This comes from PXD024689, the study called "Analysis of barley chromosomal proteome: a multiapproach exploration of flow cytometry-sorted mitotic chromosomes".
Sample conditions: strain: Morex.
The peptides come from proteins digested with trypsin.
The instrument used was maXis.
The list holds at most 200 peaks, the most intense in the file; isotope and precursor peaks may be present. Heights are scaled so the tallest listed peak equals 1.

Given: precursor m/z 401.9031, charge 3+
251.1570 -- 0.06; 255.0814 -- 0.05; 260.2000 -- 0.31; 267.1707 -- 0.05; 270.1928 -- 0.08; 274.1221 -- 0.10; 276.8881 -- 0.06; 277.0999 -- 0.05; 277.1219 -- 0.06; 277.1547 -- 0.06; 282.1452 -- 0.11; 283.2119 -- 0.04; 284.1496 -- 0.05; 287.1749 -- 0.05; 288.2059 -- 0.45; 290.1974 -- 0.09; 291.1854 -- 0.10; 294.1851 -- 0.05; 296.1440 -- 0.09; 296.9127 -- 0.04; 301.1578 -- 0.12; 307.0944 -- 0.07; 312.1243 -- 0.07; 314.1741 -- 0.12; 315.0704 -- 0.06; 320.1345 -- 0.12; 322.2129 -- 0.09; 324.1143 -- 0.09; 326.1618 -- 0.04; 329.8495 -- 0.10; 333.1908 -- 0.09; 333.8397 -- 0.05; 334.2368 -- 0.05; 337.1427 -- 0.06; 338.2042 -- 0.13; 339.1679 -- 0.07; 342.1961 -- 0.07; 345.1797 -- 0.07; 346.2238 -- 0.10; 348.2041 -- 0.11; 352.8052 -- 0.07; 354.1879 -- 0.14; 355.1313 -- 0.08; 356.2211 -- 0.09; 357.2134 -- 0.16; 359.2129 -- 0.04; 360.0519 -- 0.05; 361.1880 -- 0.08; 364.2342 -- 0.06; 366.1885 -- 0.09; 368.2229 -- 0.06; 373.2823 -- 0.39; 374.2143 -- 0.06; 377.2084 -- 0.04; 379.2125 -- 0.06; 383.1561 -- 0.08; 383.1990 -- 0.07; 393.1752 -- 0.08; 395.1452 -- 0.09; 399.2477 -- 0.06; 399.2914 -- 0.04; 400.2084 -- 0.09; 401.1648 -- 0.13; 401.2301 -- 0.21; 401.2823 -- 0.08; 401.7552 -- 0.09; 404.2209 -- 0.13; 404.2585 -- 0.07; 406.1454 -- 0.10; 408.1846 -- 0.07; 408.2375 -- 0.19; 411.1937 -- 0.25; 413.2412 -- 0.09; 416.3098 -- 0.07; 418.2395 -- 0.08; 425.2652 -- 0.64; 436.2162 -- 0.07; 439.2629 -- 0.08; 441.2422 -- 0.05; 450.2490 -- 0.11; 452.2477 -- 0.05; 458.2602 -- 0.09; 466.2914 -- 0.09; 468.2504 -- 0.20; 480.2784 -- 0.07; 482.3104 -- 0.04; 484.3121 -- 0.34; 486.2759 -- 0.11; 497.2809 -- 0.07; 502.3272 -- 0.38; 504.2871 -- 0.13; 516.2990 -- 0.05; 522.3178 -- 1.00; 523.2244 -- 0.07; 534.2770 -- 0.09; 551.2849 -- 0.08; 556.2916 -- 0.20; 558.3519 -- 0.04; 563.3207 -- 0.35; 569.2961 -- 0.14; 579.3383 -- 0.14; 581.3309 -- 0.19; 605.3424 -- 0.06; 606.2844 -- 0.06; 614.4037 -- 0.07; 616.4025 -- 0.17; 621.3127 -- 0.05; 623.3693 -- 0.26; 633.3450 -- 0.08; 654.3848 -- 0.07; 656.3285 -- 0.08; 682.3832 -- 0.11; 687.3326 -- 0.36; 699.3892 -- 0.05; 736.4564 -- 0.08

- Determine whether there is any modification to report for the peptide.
  Yes, the following: cyclisation to pyroglutamate on the N-terminus.

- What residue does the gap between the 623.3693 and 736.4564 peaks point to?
  A difference of 113.0871 is observed; it matches leucine or isoleucine (L/I), residue mass 113.0841.

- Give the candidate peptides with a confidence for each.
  {"(pyro)-QLDKITPHLR": "99%"}

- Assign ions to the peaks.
  y2-H2O+: 270.1928
y2+: 288.2059
internal-PHL: 348.2041
y3-NH3+: 408.2375
y3+: 425.2652
b4+: 468.2504
y4+: 522.3178
b5-H2O+: 563.3207
b5+: 581.3309
y5+: 623.3693
a6+: 654.3848
b6+: 682.3832
y6+: 736.4564